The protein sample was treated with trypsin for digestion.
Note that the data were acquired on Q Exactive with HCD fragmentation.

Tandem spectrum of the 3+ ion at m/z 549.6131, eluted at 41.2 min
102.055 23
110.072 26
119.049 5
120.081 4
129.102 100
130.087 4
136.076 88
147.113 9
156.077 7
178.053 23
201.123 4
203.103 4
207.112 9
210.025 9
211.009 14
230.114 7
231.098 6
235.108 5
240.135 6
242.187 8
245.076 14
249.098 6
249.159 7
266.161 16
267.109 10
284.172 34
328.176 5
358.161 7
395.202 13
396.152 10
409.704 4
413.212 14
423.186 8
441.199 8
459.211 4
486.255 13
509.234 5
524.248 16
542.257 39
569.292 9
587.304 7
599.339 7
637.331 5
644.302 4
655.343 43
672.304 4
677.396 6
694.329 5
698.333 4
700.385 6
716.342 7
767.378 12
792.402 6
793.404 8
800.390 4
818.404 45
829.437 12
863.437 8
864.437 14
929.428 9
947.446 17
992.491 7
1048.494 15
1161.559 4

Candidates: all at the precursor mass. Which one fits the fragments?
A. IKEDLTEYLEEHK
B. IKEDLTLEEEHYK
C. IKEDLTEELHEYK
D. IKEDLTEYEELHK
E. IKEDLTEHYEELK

Answer: A
How many b and y ions does each candidate match? 19 for A, 9 for B, 12 for C, 16 for D and 13 for E.

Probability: 99%
Fragment assignments: 147.113 -> y1, 284.172 -> y2, 413.212 -> y3, 207.112 -> y3^2, 542.257 -> y4, 655.343 -> y5, 328.176 -> y5^2, 818.404 -> y6, 409.704 -> y6^2, 947.446 -> y7, 1048.494 -> y8, 1161.559 -> y9, 767.378 -> y12^2, 242.187 -> b2, 486.255 -> b4, 599.339 -> b5, 700.385 -> b6, 829.437 -> b7, 992.491 -> b8, 129.102 -> y1-H2O, 130.087 -> y1-NH3, 266.161 -> y2-H2O, 395.202 -> y3-H2O, 524.248 -> y4-H2O, 637.331 -> y5-H2O, 800.390 -> y6-H2O, 929.428 -> y7-H2O, 694.329 -> y11-H2O^2, 203.103 -> TE-CO internal, 231.098 -> TE internal, 245.076 -> ED internal, 249.098 -> EH-H2O internal, 267.109 -> EH internal, 358.161 -> EDL internal, 396.152 -> EEH internal, 459.211 -> EDLT internal, 509.234 -> LEEH internal, 102.055 -> imm E, 110.072 -> imm H, 136.076 -> imm Y